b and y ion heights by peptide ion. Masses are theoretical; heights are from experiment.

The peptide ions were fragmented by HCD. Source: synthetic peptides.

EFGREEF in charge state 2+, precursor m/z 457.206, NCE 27
[166.086, 100] "y1";[245.624, 1] "b4++";[277.118, 22] "b2";[295.129, 1] "y2";[310.145, 1] "b5++";[374.667, 2] "b6++"
[392.685, 6] "y6++";[424.171, 1] "y3";[580.273, 4] "y4";[619.283, 21] "b5";[637.294, 85] "y5";[748.326, 8] "b6"
[784.362, 10] "y6"

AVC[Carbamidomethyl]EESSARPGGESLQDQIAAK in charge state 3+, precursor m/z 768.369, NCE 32
[147.113, 33] "y1";[171.113, 51] "b2";[218.150, 46] "y2";[289.187, 59] "y3";[331.143, 40] "b3";[402.271, 17] "y4"
[460.186, 7] "b4";[530.330, 24] "y5";[645.357, 20] "y6";[735.389, 10] "y14++";[770.908, 23] "y15++";[773.415, 17] "y7"
[814.424, 36] "y16++";[857.940, 89] "y17++";[922.461, 100] "y18++";[986.982, 67] "y19++";[990.431, 13] "b9";[1066.997, 69] "y20++"
[1313.670, 19] "y13"

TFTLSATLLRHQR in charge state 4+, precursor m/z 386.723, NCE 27
[175.119, 15] "y1";[249.123, 20] "b2";[298.672, 3] "y4++";[303.178, 2] "y2";[308.523, 3] "y7+++";[332.202, 2] "y8+++"
[350.171, 10] "b3";[355.214, 44] "y5++";[411.756, 60] "y6++";[440.236, 8] "y3";[462.280, 81] "y7++";[497.799, 45] "y8++"
[541.315, 100] "y9++";[597.857, 22] "y10++";[648.381, 12] "y11++"

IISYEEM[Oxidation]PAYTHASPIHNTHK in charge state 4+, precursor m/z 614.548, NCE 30
[147.113, 7] "y1";[227.175, 31] "b2";[314.207, 3] "b3";[385.219, 4] "y3";[469.237, 2] "y12+++";[499.262, 3] "y4"
[525.267, 7] "y14+++";[571.297, 6] "y10++";[606.313, 2] "b5";[621.821, 7] "y11++";[636.321, 9] "y5";[703.352, 14] "y12++"
[738.871, 4] "y13++";[743.672, 3] "y19+++";[787.397, 100] "y14++";[846.458, 13] "y7";[860.915, 21] "y15++";[925.436, 24] "y16++"
[933.490, 10] "y8";[989.957, 29] "y17++";[1004.527, 8] "y9";[1141.586, 7] "y10";[1242.634, 2] "y11"

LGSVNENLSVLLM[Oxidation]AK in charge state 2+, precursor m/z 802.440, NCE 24
[147.113, 7] "y1";[171.113, 6] "b2";[218.150, 22] "y2";[258.145, 20] "b3";[357.213, 16] "b4";[365.185, 43] "y3"
[471.256, 12] "b5";[478.269, 43] "y4";[591.353, 61] "y5";[600.299, 16] "b6";[624.337, 9] "y11++";[673.871, 8] "y12++"
[690.422, 26] "y6";[714.342, 8] "b7";[717.387, 11] "y13++";[745.898, 10] "y14++";[777.454, 100] "y7";[827.426, 17] "b8"
[890.538, 35] "y8";[914.458, 5] "b9";[1004.581, 63] "y9";[1013.526, 9] "b10";[1126.610, 9] "b11";[1133.623, 35] "y10"
[1239.694, 5] "b12";[1247.666, 78] "y11";[1346.735, 5] "y12";[1386.730, 4] "b13";[1433.767, 2] "y13";[1457.767, 2] "b14"
[1490.788, 2] "y14"

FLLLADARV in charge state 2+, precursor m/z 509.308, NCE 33
[118.086, 1] "y1";[261.160, 69] "b2";[274.187, 2] "y2";[322.690, 1] "y6++";[345.224, 61] "y3";[374.244, 14] "b3"
[379.232, 1] "y7++";[460.251, 13] "y4";[531.289, 53] "y5";[644.373, 71] "y6";[757.457, 100] "y7";[870.541, 9] "y8"

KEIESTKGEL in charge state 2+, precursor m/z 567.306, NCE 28
[132.102, 8] "y1";[258.145, 17] "b2";[261.145, 2] "y2";[318.166, 6] "y3";[371.229, 27] "b3";[437.237, 5] "b8++"
[438.737, 2] "y8++";[446.261, 17] "y4";[500.271, 18] "b4";[501.759, 95] "b9++";[547.309, 16] "y5";[587.304, 6] "b5"
[634.341, 40] "y6";[688.351, 20] "b6";[763.383, 49] "y7";[816.446, 33] "b7";[873.468, 10] "b8";[876.467, 100] "y8"
[1002.510, 9] "b9";[1005.510, 76] "y9"

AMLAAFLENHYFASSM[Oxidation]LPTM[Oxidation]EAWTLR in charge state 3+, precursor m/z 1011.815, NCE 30
[175.119, 17] "y1";[203.085, 39] "b2";[316.169, 45] "b3";[387.206, 19] "b4";[389.251, 27] "y3";[458.243, 7] "b5"
[560.776, 29] "y9++";[575.330, 16] "y4";[605.312, 7] "b6";[617.318, 15] "y10++";[646.367, 6] "y5";[775.410, 9] "y6"
[922.445, 8] "y7";[1023.493, 17] "y8";[1098.540, 9] "b10";[1120.546, 100] "y9";[1261.603, 9] "b11";[1408.672, 10] "b12"
[1479.709, 6] "b13"

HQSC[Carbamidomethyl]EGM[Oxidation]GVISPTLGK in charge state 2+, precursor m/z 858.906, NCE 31
[147.113, 15] "y1";[204.134, 50] "y2";[266.125, 91] "b2";[317.218, 37] "y3";[353.157, 9] "b3";[418.266, 10] "y4"
[501.692, 9] "b9++";[513.187, 6] "b4";[515.319, 100] "y5";[601.750, 3] "b11++";[602.351, 90] "y6";[642.230, 17] "b5"
[699.252, 8] "b6";[715.435, 29] "y7";[790.376, 3] "y15++";[814.503, 6] "y8";[846.287, 11] "b7";[871.525, 23] "y9"
[903.308, 16] "b8";[1002.377, 36] "b9";[1018.560, 2] "y10";[1075.582, 11] "y11";[1115.461, 42] "b10";[1202.493, 30] "b11"
[1364.655, 7] "y13";[1400.593, 7] "b13";[1451.687, 21] "y14"

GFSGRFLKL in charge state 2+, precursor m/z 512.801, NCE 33
[132.102, 9] "y1";[205.097, 25] "b2";[260.197, 24] "y2";[292.129, 3] "b3";[367.240, 1] "y6++";[373.281, 1] "y3"
[410.756, 6] "y7++";[447.253, 4] "b8++";[484.290, 7] "y8++";[505.252, 13] "b5";[520.349, 1] "y4";[652.320, 20] "b6"
[676.450, 1] "y5";[733.472, 14] "y6";[765.404, 66] "b7";[820.504, 100] "y7";[893.499, 21] "b8"

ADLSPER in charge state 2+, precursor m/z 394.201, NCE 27
[175.119, 28] "y1";[187.071, 29] "b2";[300.155, 11] "b3";[304.162, 2] "y2";[387.187, 5] "b4";[401.214, 89] "y3"
[488.246, 100] "y4";[601.330, 73] "y5";[716.357, 19] "y6"